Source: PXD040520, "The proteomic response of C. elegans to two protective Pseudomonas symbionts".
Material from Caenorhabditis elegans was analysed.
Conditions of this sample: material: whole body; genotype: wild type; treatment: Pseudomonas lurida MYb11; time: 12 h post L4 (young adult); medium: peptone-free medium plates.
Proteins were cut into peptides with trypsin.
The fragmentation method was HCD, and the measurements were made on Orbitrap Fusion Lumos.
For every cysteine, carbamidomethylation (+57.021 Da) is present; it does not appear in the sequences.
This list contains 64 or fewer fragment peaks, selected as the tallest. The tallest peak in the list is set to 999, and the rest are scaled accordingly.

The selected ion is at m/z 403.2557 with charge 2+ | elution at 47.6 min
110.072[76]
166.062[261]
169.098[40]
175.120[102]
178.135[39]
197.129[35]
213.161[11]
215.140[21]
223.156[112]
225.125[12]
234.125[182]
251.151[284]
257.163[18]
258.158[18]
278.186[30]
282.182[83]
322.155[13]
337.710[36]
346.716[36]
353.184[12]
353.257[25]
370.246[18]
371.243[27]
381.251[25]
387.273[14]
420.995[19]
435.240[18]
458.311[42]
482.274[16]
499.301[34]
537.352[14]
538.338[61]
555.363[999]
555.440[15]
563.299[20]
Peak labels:
Imm-H	110.072
int. PA	169.098
y1	175.120
int. LV	213.161
a2	223.156
b2	251.151
y2-NH3	257.163
y5++	278.186
int. PAL	282.182
y6++	346.716
y3-NH3	370.246
int. PALV	381.251
y3	387.273
y4	458.311
y5-NH3	538.338
y5	555.363
Sequence: IHPALVR [near certain]
Elemental formula: C37H64N12O8
Precursor mass error: -0.2 ppm
Backbone bonds with an ion: 5 of 6
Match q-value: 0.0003
Observed mass: 804.497 Da